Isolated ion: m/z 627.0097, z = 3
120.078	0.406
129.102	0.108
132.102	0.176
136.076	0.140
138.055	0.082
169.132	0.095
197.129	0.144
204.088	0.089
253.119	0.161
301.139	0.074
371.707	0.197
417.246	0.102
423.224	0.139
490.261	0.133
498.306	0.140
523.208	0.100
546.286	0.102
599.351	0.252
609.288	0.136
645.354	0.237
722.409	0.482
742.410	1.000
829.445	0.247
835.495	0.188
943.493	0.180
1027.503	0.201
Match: VPPEVTVLTNSPVELRE
Estimated confidence: secure
Formula: C83H139N21O28
Share of listed intensity explained: 65%
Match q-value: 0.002
Protein: HLA class II histocompatibility antigen, DR alpha chain (HLA-DRA, P01903)
Protein positions: 110-126
Measured neutral mass: 1878.007 Da
Stretches of unproven order: V1-P2, P3-E4, V5-V7, L15-E17
Assignments:
417.246 y3
546.286 y4
645.354 y5
742.410 y6
371.707 y6++
829.445 y7
943.493 y8
197.129 b2
423.224 b4
722.409 b7
835.495 b8
1027.503 y9-NH3
169.132 a2
498.306 int VELR

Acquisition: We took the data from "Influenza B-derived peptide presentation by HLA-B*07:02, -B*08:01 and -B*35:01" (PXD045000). Taxonomy: Homo sapiens. Conditions of this sample: strain: C1R.B*07:02; material: B-lymphoblastoid cells; genotype: transfected with HLA-B*07:02; treatment: uninfected; extract: HLA class I peptides immunopurified with W6/32 antibody; fraction: pool 4. Proteolytic digestion was not part of the sample preparation. For these measurements the instrument was Q Exactive.